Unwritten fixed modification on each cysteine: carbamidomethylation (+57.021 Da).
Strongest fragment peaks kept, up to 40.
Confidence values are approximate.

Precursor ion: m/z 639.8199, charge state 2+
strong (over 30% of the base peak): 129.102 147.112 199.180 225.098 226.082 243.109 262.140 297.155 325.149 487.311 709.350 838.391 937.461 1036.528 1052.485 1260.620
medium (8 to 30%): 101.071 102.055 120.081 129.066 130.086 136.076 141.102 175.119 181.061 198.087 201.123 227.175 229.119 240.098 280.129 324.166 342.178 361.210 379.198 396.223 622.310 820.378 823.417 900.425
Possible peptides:
1. QNVVESNFVDK 99%
PTMs: none | Chemical formula: C55H87N15O20 | Share of listed intensity explained: 62% | Bond coverage: 8 of 10 | Source protein: Vitrin isoform X1 (vit, A0AC58H3F7) | Organism: Danio rerio | Precursor neutral mass: 1277.625 Da
Peak labels:
838.39  y7
937.46  y8
709.35  y6
325.15  b3-17
243.11  b2
262.14  y2
225.10  b2-18
147.11  y1
1036.53  y9
226.08  b2-17
129.10  y1-18
120.08  imm F
342.18  b3
361.21  y3
101.07  a1
324.17  b3-18
130.09  y1-17
900.43  b8-18
820.38  y7-18
102.06  imm E
201.12  internal VE-28
622.31  y5
229.12  internal VE

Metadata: Organism(s): Danio rerio. Sample conditions: material: larval heads. Peptides were produced with trypsin as the protease. Measurements were performed with Q Exactive as the instrument. Multiply charged fragments may be listed at their singly charged m/z, since the data were charge-deconvoluted.